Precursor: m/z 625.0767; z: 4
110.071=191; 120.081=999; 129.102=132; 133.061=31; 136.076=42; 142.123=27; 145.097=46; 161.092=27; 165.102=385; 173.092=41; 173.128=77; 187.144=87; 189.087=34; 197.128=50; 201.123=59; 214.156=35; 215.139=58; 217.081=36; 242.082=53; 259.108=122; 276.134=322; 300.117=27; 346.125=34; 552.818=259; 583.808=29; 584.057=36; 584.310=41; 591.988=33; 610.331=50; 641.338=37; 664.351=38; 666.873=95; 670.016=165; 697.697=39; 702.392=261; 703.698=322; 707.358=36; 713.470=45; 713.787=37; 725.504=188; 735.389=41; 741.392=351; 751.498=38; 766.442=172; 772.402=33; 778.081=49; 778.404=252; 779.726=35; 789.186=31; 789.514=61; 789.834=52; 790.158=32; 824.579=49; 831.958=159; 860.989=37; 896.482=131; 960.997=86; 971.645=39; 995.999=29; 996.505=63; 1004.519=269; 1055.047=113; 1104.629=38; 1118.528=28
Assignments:
ion	m/z
immonium F	120.081
immonium Y	136.076
internal TS-CO	161.092
internal LT-CO	187.144
internal TS	189.087
internal LT-H2O	197.128
internal LT	215.139
internal SE	217.081
b(2)-NH3	259.108
b(2)	276.134
internal SEE	346.125
y(9) 2+	552.818
y(10) 2+	610.331
y(11) 2+	666.873
y(17) 3+	670.016
y(12) 2+	702.392
y(18) 3+	703.698
y(19) 3+	741.392
y(13) 2+	766.442
y(14) 2+	831.958
y(15) 2+	896.482
y(16) 2+	960.997
y(17)-NH3 2+	995.999
y(17)-NH3 2+ M+1	996.505
y(17) 2+	1004.519
y(18) 2+	1055.047
y(9)	1104.629
Putative peptide: FQLTSEEMKAIDGLNRNVRYL, probability 99%
Modifications: none
Monoisotopic mass: 2496.2795 Da
Share of listed intensity explained: 64%
Observed mass: 2496.278 Da
Order taken from the database: F1-Q2, G13-L21

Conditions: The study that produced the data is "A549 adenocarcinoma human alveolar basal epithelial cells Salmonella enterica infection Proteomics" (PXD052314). Species in the dataset: Escherichia coli and Homo sapiens. The study asks whether proteasome-derived peptides act as antimicrobial defense peptides and how proteasome composition changes during bacterial infection. A549 lung epithelial cells were infected with Salmonella enterica for 1 or 4 hours in triplicate and analysed by whole-cell shotgun proteomics, peptidomics of proteasome-derived peptides (MAPP) and proteasome pull-down proteomics. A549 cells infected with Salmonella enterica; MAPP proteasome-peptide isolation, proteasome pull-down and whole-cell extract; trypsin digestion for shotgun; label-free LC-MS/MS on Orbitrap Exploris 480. Sample details: strain: A549; material: cells. Enzyme: none (no digestion step). Setup: Orbitrap Exploris 480, HCD.